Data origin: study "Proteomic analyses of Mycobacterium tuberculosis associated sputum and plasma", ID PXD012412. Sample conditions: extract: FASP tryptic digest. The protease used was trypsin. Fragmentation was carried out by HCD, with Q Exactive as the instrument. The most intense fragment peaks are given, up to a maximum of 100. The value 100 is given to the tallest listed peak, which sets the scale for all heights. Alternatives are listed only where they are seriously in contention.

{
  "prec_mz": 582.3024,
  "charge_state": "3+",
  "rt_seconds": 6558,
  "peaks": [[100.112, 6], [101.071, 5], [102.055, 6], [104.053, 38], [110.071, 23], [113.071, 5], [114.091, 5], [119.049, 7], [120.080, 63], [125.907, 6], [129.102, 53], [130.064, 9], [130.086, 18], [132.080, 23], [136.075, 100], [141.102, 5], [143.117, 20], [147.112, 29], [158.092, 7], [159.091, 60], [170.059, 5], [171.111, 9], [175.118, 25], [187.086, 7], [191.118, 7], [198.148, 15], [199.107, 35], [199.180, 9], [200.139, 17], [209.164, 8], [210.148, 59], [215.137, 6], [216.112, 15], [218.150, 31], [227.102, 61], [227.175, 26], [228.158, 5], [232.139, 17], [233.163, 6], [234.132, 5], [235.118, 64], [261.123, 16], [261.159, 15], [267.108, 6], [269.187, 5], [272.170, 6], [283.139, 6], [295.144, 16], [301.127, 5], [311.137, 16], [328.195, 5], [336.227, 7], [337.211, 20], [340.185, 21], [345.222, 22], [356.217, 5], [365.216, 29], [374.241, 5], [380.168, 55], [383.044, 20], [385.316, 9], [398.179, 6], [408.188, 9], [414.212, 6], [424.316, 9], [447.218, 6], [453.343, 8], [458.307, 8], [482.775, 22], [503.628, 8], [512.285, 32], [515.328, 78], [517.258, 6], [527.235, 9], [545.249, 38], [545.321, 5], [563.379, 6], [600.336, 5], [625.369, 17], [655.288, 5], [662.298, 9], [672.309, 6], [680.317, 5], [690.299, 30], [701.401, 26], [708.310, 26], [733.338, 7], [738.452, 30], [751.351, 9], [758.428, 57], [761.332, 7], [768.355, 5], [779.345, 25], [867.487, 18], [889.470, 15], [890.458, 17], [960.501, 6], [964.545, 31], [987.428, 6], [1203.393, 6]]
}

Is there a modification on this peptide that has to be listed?
No reportable modification.

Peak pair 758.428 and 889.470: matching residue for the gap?
Difference 131.042, in line with methionine (M) (residue mass 131.040).

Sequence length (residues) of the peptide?
Residues: 17.

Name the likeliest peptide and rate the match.
LGNGVQCLAMGWGLLGR
Confidence: very strong, 99%

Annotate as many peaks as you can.
Q immonium at 101.071; M immonium at 104.053; a2+ at 143.117; y1-NH3+ at 158.092; W immonium at 159.091; b2+ at 171.111; y1+ at 175.118; y2+ at 232.139; internal GWG at 301.127; y3-NH3+ at 328.195; y3+ at 345.222; internal GWGL at 414.212; y4+ at 458.307; y5+ at 515.328; b7-NH3+ at 655.288; b7+ at 672.309; y6+ at 701.401; y7+ at 758.428; b8-NH3+ at 768.355; y8+ at 889.470; y9+ at 960.501

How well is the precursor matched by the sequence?
m/z calculated: 582.3044. Resulting error: -3.4 ppm.

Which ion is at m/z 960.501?
m/z 960.501 is labelled y9+, which refers to the last 9 residues (AMGWGLLGR), charge 1+.

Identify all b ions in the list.
b2 and b7.